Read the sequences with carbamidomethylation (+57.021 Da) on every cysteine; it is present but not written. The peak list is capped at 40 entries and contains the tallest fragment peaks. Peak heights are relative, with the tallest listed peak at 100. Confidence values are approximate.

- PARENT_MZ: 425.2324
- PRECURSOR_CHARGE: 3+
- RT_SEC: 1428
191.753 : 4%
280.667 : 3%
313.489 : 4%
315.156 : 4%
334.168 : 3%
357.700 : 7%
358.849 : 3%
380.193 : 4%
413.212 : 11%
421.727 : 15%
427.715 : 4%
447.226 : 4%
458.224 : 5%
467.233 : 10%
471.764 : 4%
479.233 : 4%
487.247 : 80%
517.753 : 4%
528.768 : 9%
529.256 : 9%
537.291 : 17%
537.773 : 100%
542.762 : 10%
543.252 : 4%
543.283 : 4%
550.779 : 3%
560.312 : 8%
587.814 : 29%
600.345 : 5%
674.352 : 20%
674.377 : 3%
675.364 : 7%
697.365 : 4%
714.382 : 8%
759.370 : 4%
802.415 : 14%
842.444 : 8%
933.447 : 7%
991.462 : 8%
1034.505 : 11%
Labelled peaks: -
Top hit: unassigned

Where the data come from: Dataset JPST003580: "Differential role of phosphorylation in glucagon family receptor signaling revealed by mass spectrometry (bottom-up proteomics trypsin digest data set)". The sample originates from Homo sapiens. enzyme=trypsin.